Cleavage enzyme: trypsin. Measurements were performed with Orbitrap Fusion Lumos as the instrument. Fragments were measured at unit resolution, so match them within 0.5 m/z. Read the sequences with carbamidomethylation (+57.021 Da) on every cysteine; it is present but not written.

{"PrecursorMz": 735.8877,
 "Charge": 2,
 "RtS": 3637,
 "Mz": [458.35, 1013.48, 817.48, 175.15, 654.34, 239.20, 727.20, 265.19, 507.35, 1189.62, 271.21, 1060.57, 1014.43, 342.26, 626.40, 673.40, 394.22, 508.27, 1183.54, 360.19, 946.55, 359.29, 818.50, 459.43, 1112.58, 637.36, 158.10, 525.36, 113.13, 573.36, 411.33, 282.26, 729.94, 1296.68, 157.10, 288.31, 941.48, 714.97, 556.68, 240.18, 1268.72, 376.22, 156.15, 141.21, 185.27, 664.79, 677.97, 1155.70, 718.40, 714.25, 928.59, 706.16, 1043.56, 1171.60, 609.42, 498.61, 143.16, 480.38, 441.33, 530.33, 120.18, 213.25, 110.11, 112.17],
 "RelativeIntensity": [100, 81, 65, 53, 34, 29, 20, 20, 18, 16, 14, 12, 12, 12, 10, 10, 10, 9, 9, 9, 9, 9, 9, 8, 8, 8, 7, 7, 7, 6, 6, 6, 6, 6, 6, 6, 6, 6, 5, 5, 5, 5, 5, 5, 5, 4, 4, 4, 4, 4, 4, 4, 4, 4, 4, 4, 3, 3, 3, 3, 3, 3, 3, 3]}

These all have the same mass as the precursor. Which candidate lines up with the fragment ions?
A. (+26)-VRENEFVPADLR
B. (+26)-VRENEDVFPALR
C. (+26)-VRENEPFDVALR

Answer: C

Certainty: strong
Peak annotations:
| m/z | ion |
|---|---|
| 120.18 | imm. F |
| 157.10 | y1-H2O+ |
| 158.10 | y1-NH3+ |
| 175.15 | y1+ |
| 265.19 | b2-NH3+ |
| 271.21 | y2-NH3+ |
| 282.26 | b2+ |
| 288.31 | y2+ |
| 342.26 | y3-NH3+ |
| 359.29 | y3+ |
| 394.22 | b3-NH3+ |
| 411.33 | b3+ |
| 441.33 | y4-NH3+ |
| 458.35 | y4+ |
| 459.43 | y4+ 13C |
| 507.35 | b4-H2O+ or b8++ |
| 525.36 | b4+ |
| 573.36 | y5+ |
| 626.40 | a5+ |
| 637.36 | b5-NH3+ |
| 654.34 | b5+ |
| 673.40 | y11++ |
| 727.20 | parent-H2O++ |
| 817.48 | y7+ |
| 818.50 | y7+ 13C |
| 928.59 | y8-H2O+ |
| 946.55 | y8+ |
| 1013.48 | b8+ |
| 1014.43 | b8+ 13C |
| 1043.56 | y9-NH3+ |
| 1060.57 | y9+ |
| 1112.58 | b9+ |
| 1155.70 | a10+ |
| 1171.60 | y10-H2O+ |
| 1183.54 | b10+ |
| 1189.62 | y10+ |
| 1268.72 | a11+ |
| 1296.68 | b11+ |